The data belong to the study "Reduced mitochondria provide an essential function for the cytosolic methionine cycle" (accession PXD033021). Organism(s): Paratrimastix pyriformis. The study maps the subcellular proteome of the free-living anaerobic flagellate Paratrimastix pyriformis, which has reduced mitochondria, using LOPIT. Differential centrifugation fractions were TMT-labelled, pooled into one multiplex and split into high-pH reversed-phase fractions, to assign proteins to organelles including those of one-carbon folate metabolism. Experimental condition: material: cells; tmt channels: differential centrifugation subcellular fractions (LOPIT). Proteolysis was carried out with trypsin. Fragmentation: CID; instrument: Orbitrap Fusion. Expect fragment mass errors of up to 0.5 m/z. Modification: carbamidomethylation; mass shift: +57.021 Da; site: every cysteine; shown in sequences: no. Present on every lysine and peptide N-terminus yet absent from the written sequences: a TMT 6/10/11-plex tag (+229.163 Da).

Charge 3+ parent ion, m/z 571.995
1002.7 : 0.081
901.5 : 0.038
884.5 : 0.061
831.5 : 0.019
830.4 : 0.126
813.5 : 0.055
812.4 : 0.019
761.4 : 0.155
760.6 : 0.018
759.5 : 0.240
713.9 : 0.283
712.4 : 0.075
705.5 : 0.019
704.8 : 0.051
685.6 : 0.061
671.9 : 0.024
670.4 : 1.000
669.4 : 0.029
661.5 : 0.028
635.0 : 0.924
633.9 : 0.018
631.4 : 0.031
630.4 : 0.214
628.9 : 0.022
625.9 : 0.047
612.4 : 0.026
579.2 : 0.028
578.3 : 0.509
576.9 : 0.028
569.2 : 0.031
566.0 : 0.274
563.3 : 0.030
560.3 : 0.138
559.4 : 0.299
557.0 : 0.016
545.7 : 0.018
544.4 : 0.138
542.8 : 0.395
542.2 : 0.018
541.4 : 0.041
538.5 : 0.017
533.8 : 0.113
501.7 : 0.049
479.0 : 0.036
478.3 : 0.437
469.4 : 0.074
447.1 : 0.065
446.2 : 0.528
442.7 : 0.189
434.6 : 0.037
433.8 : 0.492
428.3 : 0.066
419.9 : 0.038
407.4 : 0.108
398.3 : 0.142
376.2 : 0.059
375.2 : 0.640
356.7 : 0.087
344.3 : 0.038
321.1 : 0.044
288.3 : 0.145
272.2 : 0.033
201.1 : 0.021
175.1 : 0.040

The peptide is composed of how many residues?
Residue count: 15.

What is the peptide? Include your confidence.
LSNPATAAEALASLR
Certainty: firm, 99%

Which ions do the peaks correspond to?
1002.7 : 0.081 y10
901.5 : 0.038 y9
884.5 : 0.061 b7
831.5 : 0.019 y8+i
830.4 : 0.126 y8
813.5 : 0.055 b6
812.4 : 0.019 ?
761.4 : 0.155 b14-18(2+)
760.6 : 0.018 y7+i
759.5 : 0.240 y7
713.9 : 0.283 b13(2+)
712.4 : 0.075 b5
705.5 : 0.019 ?
704.8 : 0.051 ?
685.6 : 0.061 ?
671.9 : 0.024 ?
670.4 : 1.000 b12(2+)
669.4 : 0.029 ?
661.5 : 0.028 b12-18(2+)
635.0 : 0.924 b11(2+)
633.9 : 0.018 ?
631.4 : 0.031 y6+i
630.4 : 0.214 y6
628.9 : 0.022 ?
625.9 : 0.047 b11-18(2+)
612.4 : 0.026 y6-18
579.2 : 0.028 ?
578.3 : 0.509 b10(2+)
576.9 : 0.028 y12-18(2+)
569.2 : 0.031 ?
566.0 : 0.274 precursor-18(3+)
563.3 : 0.030 ?
560.3 : 0.138 y5+i
559.4 : 0.299 y5
557.0 : 0.016 ?
545.7 : 0.018 ?
544.4 : 0.138 b3
542.8 : 0.395 b9(2+)
542.2 : 0.018 ?
541.4 : 0.041 y5-18
538.5 : 0.017 ?
533.8 : 0.113 b9-18(2+)
501.7 : 0.049 y10(2+)
479.0 : 0.036 ?
478.3 : 0.437 b8(2+)
469.4 : 0.074 b8-18(2+)
447.1 : 0.065 y4+i
446.2 : 0.528 y4
442.7 : 0.189 b7(2+) or y9-17(2+)
434.6 : 0.037 ?
433.8 : 0.492 b7-18(2+)
428.3 : 0.066 y4-18
419.9 : 0.038 ?
407.4 : 0.108 ?
398.3 : 0.142 ?
376.2 : 0.059 y3+i
375.2 : 0.640 y3
356.7 : 0.087 ?
344.3 : 0.038 ?
321.1 : 0.044 ?
288.3 : 0.145 y2
272.2 : 0.033 ?
201.1 : 0.021 ?
175.1 : 0.040 y1

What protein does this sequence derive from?
Coiled-coil domain-containing protein (DUF2037) (PAPYR_3287, A0ABQ8UQC3), residues 670 to 684.

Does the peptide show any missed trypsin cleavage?
None were missed.

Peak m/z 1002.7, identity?
The peak at m/z 1002.7 is assigned to y10, which represents the last 10 residues (TAAEALASLR), charge 1+.

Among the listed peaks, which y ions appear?
y1, y2, y3, y4, y5, y6, y7, y8, y9 and y10.